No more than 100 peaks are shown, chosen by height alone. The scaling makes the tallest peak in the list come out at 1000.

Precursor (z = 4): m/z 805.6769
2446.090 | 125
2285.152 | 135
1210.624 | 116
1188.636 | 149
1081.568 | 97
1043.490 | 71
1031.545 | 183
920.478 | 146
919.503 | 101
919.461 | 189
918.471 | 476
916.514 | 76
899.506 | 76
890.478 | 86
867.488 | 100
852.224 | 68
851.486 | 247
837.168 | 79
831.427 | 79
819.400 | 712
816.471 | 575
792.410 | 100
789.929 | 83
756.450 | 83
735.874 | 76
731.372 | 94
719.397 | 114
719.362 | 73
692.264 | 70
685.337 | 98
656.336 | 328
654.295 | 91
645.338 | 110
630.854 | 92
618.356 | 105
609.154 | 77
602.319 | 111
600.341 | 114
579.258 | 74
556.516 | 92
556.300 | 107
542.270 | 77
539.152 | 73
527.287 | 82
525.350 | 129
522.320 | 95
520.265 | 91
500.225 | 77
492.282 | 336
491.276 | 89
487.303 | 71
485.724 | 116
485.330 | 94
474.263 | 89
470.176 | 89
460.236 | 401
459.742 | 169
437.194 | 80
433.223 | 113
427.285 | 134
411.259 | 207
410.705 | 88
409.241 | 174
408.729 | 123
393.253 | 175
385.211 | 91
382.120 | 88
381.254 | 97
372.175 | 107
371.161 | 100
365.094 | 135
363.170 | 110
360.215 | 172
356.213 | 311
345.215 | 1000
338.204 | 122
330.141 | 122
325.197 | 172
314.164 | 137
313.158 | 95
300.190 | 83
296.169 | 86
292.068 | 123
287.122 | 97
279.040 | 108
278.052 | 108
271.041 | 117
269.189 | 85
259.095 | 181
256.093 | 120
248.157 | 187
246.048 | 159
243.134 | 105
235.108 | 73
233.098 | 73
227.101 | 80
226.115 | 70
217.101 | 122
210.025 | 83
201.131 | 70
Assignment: RPVSSEYVLEEPTPLSLLEYTPQVFPTK [90%]
Theoretical neutral mass: 3218.6751 Da
Precursor mass error: +1.1 ppm
Intensity explained: 39%
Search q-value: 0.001
Measured neutral mass: 3218.678 Da
Peak labels:
y2	248.157
y3	345.215
y6 2+	360.215
internal-LEE	372.175
y7 2+	408.729
internal-PTPL	409.241
internal-PLSL	411.259
b8 2+	459.742
y4-H2O	474.263
y4	492.282
b5	527.287
b6	656.336
b12-NH3 2+	685.337
y6	719.397
b13-NH3 2+	735.874
y7	816.471
b7	819.400
a8	890.478
y8-H2O	899.506
b8	918.471
b9	1031.545
b20-H2O	2285.152

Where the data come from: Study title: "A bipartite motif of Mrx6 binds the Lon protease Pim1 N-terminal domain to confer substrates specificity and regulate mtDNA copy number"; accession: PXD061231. Sample origin: Saccharomyces cerevisiae. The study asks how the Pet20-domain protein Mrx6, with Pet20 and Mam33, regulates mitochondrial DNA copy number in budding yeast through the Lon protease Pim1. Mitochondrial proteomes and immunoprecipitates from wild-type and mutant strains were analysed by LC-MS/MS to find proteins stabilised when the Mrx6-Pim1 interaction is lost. Sample conditions: material: mitochondria. Enzymatic digestion was performed using trypsin. The instrument used was impact II. Charge deconvolution was applied to those fragments whose charge was readable.